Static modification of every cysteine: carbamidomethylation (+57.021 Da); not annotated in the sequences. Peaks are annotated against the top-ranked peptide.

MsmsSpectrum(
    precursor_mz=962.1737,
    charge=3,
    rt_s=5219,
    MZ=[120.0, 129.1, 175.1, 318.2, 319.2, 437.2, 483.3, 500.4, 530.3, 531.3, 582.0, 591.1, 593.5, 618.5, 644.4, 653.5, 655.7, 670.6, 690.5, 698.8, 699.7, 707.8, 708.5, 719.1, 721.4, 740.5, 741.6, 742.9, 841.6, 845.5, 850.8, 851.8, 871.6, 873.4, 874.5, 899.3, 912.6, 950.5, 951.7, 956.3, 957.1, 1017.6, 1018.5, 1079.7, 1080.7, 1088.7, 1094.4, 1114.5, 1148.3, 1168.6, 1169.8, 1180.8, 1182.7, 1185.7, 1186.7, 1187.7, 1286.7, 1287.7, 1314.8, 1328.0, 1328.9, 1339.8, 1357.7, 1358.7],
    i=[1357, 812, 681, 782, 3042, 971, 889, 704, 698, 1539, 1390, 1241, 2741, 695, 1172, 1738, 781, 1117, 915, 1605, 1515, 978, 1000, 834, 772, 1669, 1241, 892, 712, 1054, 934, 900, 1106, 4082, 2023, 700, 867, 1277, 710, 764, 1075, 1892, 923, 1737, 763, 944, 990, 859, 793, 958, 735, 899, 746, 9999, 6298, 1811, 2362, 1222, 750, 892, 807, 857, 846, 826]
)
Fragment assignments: 175.1 [y1 +R], 319.2 [y3 +GS], 531.3 [y5 +PN[Deamidated]], 618.5 [y6 +S], 873.4 [y9 +PGT], 437.2 [y9(2+)], 1017.6 [y11 +GS], 1088.7 [y12 +A], 1185.7 [y13 +P], 593.5 [y13(2+)], 1357.7 [y15 +AT], 483.3 [b5], 653.5 [b7 +GI], 740.5 [b8 +S], 950.5 [b10 +PI], 1079.7 [b11 +E], 1180.8 [b12 +T], 591.1 [b12(2+)], 850.8 [b17(2+)], 899.3 [b18(2+) +P], 670.6 [y15-18(2+)], 841.6 [b17-18(2+)], 1168.6 [y13-17 or b25-18(2+)], 1286.7 [y14 or y27(2+)], 956.3 [prec-18(3+)], 120.0 [imm. F], 874.5 [y9 iso1], 951.7 [b10 iso1], 1018.5 [y11 iso1], 1080.7 [b11 iso1], 1186.7 [y13 iso1], 1358.7 [y15 iso1]
First choice: KLAGLGISPIETFSLATPAGSPGTSPN[Deamidated]GSR
Match confidence: very strong, 98%
Modifications: deamidation on N27; Chemical formula: C126H206N34O43; Monoisotopic mass: 2883.4978 Da; Precursor mass error: +0.5 ppm; Source protein: Nucleoporin autopeptidase (TGME49_259640, A0A125YI50); Protein positions: 1046-1075; Measured neutral mass: 2883.499 Da; Stretches of unproven order: K1-L5, G6-I7, P9-I10, F13-L15, A16-T17, G20-S21, P22-T24, P26-N27, G28-S29

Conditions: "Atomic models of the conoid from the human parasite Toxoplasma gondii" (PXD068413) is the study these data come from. Species of origin: Toxoplasma gondii. Proteolysis was carried out with trypsin. For these measurements the instrument was Orbitrap Eclipse. Expect fragment mass errors of up to 0.5 m/z.